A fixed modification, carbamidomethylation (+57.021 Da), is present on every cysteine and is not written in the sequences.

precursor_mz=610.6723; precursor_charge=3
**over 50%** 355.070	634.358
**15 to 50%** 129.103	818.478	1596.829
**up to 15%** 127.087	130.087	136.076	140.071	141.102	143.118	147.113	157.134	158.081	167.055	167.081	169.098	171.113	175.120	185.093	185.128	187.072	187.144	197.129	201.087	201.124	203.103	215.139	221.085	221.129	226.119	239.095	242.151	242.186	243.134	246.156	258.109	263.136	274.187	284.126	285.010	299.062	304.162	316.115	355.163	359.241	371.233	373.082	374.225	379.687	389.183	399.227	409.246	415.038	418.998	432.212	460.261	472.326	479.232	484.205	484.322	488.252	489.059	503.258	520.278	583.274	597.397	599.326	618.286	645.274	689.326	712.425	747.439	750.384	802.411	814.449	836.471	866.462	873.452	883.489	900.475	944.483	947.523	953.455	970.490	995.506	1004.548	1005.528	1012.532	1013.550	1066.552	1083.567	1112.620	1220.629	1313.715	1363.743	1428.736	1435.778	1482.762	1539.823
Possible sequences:
  LKELLDNGEALPQYVK 0.99
Modifications: none
Error: +0.9 ppm
Backbone bonds with an ion: 11 of 15
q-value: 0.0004
From protein: Fumarate hydratase class I (HWQ14_13265, A0A7H8UG57)
Protein's organism: Enterobacter cloacae
Annotation: 129.10 is y1-H2O, 130.09 is y1-NH3, 136.08 is imm(Y), 147.11 is y1, 242.19 is b2, 258.11 is internal GEA, 371.23 is b3, 374.23 is y6++, 389.18 is internal PQY, 409.25 is y3, 484.32 is internal KELL, 488.25 is internal PQYV, 520.28 is y4-NH3, 597.40 is b5, 634.36 is y5, 712.43 is b6, 747.44 is y6, 818.48 is y7, 866.46 is b8-NH3, 883.49 is b8, 947.52 is y8, 995.51 is b9-NH3, 1004.55 is y9, 1012.53 is b9, 1066.55 is b10-NH3, 1083.57 is b10

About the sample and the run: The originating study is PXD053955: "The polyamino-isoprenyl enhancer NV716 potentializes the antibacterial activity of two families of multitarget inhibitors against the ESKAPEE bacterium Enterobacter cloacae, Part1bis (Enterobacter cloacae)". In terms of species, the sample is from Enterobacter cloacae. Sample conditions: strain: ATCC 23355; material: cell lysate; extract: streptavidin enrichment of click-labelled proteins. The digest was prepared with trypsin. The instrument in this experiment was Q Exactive Plus. Processing: isotope clusters collapsed and converted to charge 1; other peaks left as measured.